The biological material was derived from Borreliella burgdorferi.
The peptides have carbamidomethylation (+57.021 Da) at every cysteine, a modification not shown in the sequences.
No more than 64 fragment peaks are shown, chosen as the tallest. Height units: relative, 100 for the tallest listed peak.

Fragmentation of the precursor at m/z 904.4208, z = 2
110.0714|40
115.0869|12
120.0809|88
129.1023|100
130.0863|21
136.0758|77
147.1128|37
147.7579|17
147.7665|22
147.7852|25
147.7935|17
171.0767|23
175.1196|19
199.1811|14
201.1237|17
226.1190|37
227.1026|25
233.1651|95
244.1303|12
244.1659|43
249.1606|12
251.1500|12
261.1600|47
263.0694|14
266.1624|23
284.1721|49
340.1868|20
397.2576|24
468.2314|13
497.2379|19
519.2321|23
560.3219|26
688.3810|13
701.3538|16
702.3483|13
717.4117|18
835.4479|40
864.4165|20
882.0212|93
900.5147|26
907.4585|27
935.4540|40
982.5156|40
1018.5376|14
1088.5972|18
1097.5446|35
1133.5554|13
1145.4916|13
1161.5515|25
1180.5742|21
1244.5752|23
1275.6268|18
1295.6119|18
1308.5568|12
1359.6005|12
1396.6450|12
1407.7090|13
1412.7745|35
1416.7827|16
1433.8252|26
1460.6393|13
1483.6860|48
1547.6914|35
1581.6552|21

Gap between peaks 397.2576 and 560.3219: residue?
A difference of 163.0643 is observed; it matches tyrosine (Y), residue mass 163.0633.

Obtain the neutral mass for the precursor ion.
Neutral mass: 1806.827 Da; formula: (m/z − 1.00728) × 2.

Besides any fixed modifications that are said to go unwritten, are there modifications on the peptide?
Yes, the peptide bears oxidation on M6.

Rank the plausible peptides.
IFSTDM[Oxidation]DFFQYLHK (99%)

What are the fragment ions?
  147.1128 y1+
  284.1721 y2+
  397.2576 y3+
  560.3219 y4+
  688.3810 y5+
  835.4479 y6+
  982.5156 y7+
  1097.5446 y8+
  1244.5752 y9+
  1359.6005 y10+
  1460.6393 y11+
  1547.6914 y12+
  261.1600 b2+
  129.1023 y1-H2O+
  130.0863 y1-NH3+
  266.1624 y2-H2O+
  1180.5742 y9-CH4SO+
  1295.6119 y10-CH4SO+
  1396.6450 y11-CH4SO+
  1483.6860 y12-CH4SO+
  233.1651 a2+
  110.0714 H immonium
  120.0809 F immonium
  136.0758 Y immonium

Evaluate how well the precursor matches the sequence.
The expected m/z is 904.4216, making the error -0.9 ppm.

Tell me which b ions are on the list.
b2.

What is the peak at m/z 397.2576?
Identity of m/z 397.2576: y3+ - the last 3 residues (LHK), charge 1+.

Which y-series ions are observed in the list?
y1, y2, y3, y4, y5, y6, y7, y8, y9, y10, y11 and y12.